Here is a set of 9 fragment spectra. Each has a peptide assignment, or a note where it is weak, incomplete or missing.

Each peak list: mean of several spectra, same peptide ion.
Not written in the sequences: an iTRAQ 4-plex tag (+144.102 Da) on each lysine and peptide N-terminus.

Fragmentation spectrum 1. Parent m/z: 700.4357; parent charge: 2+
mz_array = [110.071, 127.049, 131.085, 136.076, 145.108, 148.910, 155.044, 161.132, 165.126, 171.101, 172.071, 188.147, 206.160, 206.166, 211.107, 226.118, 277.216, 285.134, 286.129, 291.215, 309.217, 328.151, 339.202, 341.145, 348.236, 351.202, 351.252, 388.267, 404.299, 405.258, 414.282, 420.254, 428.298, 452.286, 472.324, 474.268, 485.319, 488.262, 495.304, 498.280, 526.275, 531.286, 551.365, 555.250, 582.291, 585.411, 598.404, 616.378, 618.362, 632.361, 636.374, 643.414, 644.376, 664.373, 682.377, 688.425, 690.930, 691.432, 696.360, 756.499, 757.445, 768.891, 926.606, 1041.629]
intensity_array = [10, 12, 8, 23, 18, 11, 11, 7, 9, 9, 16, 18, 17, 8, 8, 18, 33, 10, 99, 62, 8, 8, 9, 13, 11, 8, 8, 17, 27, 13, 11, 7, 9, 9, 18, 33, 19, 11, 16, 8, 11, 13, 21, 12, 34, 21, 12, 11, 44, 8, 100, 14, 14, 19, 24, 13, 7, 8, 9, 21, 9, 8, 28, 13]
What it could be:
#1 TIDGILLLIER: probable
Molecular formula: C61[13C]3H114N15[15N]O18
Ions assigned: 643.414 y5, 756.499 y6, 926.606 y8, 1041.629 y9, 474.268 b3, 531.286 b4, 644.376 b5, 757.445 b6, 616.378 a5, 691.432 precursor-H2O 2+, 145.108 tag ion

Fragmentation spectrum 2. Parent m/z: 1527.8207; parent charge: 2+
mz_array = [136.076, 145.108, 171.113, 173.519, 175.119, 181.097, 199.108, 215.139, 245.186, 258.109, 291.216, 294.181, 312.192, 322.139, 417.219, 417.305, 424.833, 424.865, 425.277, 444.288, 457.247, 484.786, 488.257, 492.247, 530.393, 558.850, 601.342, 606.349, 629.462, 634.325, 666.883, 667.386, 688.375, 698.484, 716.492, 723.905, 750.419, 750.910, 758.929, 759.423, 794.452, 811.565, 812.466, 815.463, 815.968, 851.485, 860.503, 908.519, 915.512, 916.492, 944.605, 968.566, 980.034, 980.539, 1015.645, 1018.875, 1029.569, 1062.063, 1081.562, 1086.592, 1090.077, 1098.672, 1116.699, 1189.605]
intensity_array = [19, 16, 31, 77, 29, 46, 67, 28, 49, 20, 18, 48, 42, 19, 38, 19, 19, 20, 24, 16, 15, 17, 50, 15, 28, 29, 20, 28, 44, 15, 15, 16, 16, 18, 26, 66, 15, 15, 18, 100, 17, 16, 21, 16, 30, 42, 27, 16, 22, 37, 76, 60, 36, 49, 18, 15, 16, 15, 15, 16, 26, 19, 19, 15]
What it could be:
#1 TGNALSVELGPGILDNIYDGIQRPLER: probable
Molecular formula: C131[13C]3H220N37[15N]O43
Ions assigned: 175.119 y1, 968.566 y8, 417.219 b3, 488.257 b4, 601.342 b5, 688.375 b6, 916.492 b8, 1029.569 b9, 1086.592 b10, 136.076 imm. Y, 145.108 tag ion

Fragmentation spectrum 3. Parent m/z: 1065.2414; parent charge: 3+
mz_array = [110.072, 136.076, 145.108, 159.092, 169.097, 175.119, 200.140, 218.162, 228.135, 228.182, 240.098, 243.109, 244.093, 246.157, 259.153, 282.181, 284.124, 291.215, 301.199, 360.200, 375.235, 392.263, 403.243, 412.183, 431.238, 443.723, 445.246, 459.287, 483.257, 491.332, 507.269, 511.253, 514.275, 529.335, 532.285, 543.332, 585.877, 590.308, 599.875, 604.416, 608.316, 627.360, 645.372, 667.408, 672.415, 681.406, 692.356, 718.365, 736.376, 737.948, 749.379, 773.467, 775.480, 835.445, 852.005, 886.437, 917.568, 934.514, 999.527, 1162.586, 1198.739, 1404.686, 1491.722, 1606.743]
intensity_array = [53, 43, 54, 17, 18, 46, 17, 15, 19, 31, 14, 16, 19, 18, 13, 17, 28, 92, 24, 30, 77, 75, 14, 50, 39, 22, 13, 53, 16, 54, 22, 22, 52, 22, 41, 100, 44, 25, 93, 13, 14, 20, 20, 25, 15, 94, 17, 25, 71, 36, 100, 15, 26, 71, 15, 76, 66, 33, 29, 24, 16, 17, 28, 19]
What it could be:
#1 TNATIKPAIYLLDSGGQYLHGTTDVTR: confident
Molecular formula: C136[13C]6H229N37[15N]2O44
Ions assigned: 175.119 y1, 375.235 y3, 692.356 y6, 749.379 y7, 886.437 y8, 443.723 y8 2+, 999.527 y9, 1162.586 y10, 1404.686 y13, 1491.722 y14, 1606.743 y15, 246.157 b1, 360.200 b2, 431.238 b3, 532.285 b4, 645.372 b5, 917.568 b6, 459.287 b6 2+, 543.332 b8 2+, 1198.739 b9, 599.875 b9 2+, 681.406 b10 2+, 737.948 b11 2+, 852.005 b13 2+, 514.275 b4-H2O, 627.360 b5-H2O, 218.162 a1, 403.243 a3, 169.097 internal PA, 243.109 internal GGQ, 282.181 internal PAI, 445.246 internal PAIY, 110.072 imm. H, 136.076 imm. Y, 145.108 tag ion

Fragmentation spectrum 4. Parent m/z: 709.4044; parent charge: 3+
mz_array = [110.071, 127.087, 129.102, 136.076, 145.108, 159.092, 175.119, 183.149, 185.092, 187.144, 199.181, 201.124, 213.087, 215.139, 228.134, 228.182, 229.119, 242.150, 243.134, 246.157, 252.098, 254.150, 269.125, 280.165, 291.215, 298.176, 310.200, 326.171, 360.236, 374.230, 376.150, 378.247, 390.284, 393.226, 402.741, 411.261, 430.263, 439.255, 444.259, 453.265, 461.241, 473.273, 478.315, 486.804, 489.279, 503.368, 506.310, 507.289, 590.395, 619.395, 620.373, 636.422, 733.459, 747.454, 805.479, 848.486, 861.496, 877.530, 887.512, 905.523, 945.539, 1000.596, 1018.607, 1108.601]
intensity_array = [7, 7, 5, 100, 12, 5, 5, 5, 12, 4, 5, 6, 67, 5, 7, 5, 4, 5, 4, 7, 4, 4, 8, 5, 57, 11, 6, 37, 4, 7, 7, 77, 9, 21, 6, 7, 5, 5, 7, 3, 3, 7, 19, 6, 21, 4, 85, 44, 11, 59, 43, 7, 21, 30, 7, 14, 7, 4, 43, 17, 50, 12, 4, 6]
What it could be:
#1 TFLLQGTLYPDIIESK: confident
Molecular formula: C94[13C]6H160N20[15N]2O28
Ions assigned: 291.215 y1, 378.247 y2, 507.289 y3, 254.150 y3 2+, 620.373 y4, 733.459 y5, 848.486 y6, 945.539 y7, 473.273 y7 2+, 1108.601 y8, 246.157 b1, 393.226 b2, 506.310 b3, 619.395 b4, 747.454 b5, 905.523 b7, 1018.607 b8, 360.236 y2-H2O, 489.279 y3-H2O, 887.512 b7-H2O, 1000.596 b8-H2O, 478.315 a3, 877.530 a7, 185.092 internal PD-CO, 187.144 internal TL-CO, 201.124 internal DI-CO, 213.087 internal PD, 215.139 internal TL, 229.119 internal DI, 242.150 internal LQ, 243.134 internal IE, 326.171 internal PDI, 376.150 internal YPD, 439.255 internal PDII, 136.076 imm. Y, 145.108 tag ion

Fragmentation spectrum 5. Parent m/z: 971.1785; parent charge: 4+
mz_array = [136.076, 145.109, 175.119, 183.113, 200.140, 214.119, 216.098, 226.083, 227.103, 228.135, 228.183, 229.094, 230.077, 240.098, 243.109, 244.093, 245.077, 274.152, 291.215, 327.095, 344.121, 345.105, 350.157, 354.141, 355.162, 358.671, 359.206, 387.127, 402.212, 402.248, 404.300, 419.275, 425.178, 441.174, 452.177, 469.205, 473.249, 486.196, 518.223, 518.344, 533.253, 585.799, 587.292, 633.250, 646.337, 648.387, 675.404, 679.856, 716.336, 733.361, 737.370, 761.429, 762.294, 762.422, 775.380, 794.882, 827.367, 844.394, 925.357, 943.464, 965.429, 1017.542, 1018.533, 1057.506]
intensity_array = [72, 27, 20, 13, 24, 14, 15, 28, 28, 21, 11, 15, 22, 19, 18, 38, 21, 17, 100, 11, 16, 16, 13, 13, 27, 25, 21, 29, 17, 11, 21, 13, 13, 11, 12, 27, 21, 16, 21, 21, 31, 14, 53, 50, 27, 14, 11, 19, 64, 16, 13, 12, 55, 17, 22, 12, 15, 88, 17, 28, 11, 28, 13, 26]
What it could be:
#1 VDNNEQVNINEYDEDENDDDNNINNNNNKR: probable
Molecular formula: C148[13C]6H237N49[15N]2O67
Ions assigned: 175.119 y1, 675.404 y4, 1017.542 y7, 679.856 y10 2+, 737.370 y11 2+, 794.882 y12 2+, 359.206 b2, 473.249 b3, 587.292 b4, 716.336 b5, 844.394 b6, 943.464 b7, 1057.506 b8, 965.429 y15-NH3 2+, 827.367 b6-NH3, 344.121 internal DNN, 345.105 internal NDD, 486.196 internal NNEQ, 136.076 imm. Y, 145.109 tag ion, 1018.533 y7 13C

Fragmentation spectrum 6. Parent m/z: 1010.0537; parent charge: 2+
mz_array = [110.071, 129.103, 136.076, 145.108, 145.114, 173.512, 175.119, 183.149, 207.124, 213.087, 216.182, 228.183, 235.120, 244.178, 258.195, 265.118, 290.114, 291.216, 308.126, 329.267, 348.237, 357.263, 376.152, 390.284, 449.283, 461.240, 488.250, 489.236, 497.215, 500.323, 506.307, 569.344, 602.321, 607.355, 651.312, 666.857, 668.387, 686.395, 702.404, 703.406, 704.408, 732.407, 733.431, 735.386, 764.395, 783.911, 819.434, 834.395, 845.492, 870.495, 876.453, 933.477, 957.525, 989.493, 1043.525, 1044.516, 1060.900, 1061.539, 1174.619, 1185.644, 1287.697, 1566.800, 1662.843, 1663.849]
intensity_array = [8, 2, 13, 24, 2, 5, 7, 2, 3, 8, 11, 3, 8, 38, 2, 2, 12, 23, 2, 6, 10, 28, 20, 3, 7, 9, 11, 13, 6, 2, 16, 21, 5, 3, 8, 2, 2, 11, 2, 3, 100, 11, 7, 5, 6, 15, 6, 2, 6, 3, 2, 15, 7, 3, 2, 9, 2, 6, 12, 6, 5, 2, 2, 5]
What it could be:
#1 VIPDYIIQGGDPTGTGK: confident
Molecular formula: C85[13C]6H147N21[15N]2O28
Ions assigned: 291.216 y1, 348.237 y2, 449.283 y3, 506.307 y4, 607.355 y5, 704.408 y6, 819.434 y7, 876.453 y8, 933.477 y9, 1061.539 y10, 1174.619 y11, 1287.697 y12, 1662.843 y15, 244.178 b1, 357.263 b2, 569.344 b4, 732.407 b5, 845.492 b6, 686.395 y6-H2O, 1043.525 y10-H2O, 1044.516 y10-NH3, 216.182 a1, 329.267 a2, 213.087 internal PD, 376.152 internal PDY, 489.236 internal IPDY, 602.321 internal PDYII, 136.076 imm. Y, 145.108 tag ion, 1663.849 y15 13C

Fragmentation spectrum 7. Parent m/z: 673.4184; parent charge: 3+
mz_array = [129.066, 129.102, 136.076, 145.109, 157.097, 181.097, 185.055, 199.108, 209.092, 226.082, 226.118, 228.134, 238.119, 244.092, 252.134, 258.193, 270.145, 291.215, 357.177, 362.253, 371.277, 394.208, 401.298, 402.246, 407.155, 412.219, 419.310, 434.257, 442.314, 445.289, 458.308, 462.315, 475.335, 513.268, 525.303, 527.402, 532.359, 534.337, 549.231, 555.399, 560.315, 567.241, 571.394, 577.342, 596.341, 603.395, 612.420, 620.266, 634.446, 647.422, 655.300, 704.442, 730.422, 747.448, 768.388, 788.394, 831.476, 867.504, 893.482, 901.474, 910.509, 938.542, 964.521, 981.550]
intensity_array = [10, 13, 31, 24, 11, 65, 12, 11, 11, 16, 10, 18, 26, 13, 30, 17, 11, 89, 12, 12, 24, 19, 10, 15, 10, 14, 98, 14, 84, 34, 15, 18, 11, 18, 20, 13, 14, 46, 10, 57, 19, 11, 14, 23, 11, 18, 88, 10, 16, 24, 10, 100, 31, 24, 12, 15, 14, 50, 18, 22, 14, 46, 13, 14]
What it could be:
#1 TVLIMELINNVAKK: probable
Molecular formula: C83[13C]9H164N21[15N]3O23S
Ions assigned: 291.215 y1, 634.446 y3, 458.308 b3, 571.394 b4, 831.476 b6, 145.109 tag ion

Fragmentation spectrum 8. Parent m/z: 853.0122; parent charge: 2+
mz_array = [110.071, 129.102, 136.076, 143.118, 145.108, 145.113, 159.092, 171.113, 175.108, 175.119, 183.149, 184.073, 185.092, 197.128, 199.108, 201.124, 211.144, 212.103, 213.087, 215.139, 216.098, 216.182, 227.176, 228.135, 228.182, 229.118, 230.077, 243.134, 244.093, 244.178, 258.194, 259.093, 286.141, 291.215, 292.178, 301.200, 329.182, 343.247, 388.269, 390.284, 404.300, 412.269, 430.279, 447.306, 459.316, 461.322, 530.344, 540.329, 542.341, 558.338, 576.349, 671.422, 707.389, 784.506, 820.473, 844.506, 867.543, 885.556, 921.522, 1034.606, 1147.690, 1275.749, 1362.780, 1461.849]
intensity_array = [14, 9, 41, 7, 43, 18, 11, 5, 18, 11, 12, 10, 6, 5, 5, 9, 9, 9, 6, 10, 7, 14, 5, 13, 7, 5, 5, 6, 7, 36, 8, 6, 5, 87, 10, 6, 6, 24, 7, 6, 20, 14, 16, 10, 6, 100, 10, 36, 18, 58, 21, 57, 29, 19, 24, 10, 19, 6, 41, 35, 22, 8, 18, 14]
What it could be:
#1 VVSQLLTLMDGLK: possible
#2 VVSQLLTLMDGIK: possible
Ions assigned (best match): 291.215 y1, 404.300 y2, 461.322 y3, 576.349 y4, 707.389 y5, 820.473 y6, 921.522 y7, 1034.606 y8, 1147.690 y9, 1275.749 y10, 1362.780 y11, 1461.849 y12, 244.178 b1, 343.247 b2, 430.279 b3, 558.338 b4, 671.422 b5, 784.506 b6, 885.556 b7, 412.269 b3-H2O, 540.329 b4-H2O, 867.543 b7-H2O, 216.182 a1, 530.344 a4, 844.506 precursor-NH3 2+, 143.118 internal GL-CO, 171.113 internal GL, 197.128 internal LT-H2O, 215.139 internal LT, 216.098 internal SQ, 227.176 internal LL, 286.141 internal DGL, 329.182 internal SQL, 145.108 tag ion

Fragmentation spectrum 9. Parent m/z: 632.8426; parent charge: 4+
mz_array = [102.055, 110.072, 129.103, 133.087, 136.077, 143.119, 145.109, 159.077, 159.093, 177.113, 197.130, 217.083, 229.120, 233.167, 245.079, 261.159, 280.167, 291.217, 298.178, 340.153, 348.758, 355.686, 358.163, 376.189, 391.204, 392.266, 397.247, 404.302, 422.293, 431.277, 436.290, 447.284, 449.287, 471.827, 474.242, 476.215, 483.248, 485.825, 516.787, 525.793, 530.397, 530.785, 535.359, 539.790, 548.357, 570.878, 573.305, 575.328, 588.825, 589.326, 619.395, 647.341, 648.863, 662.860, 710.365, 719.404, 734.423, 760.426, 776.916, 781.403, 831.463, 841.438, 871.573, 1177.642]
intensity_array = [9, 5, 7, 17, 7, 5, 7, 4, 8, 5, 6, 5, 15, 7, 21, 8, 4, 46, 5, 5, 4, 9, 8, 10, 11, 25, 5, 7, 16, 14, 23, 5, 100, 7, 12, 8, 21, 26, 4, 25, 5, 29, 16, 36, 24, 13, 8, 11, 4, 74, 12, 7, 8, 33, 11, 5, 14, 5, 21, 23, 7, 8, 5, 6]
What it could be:
#1 VAEEHAPSIVFIDEIDAVGTK: confident
Molecular formula: C108[13C]6H182N26[15N]2O36
Ions assigned: 291.217 y1, 392.266 y2, 449.287 y3, 548.357 y4, 619.395 y5, 734.423 y6, 573.305 b4, 710.365 b5, 355.686 b5 2+, 781.403 b6, 391.204 b6 2+, 483.248 b8 2+, 539.790 b9 2+, 1177.642 b10, 589.326 b10 2+, 662.860 b11 2+, 719.404 b12 2+, 776.916 b13 2+, 841.438 b14 2+, 431.277 y3-H2O, 474.242 b8-H2O 2+, 530.785 b9-H2O 2+, 159.077 internal GT, 217.083 internal DE-CO, 229.120 internal ID, 233.167 internal FI-CO, 245.079 internal DE, 261.159 internal FI, 280.167 internal PSI-H2O, 298.178 internal PSI, 340.153 internal IDE-H2O, 358.163 internal IDE, 376.189 internal FID, 397.247 internal PSIV, 102.055 imm. E, 110.072 imm. H, 145.109 tag ion

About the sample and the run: Sampled organism(s): Plasmodium falciparum. The data were collected using HCD fragmentation.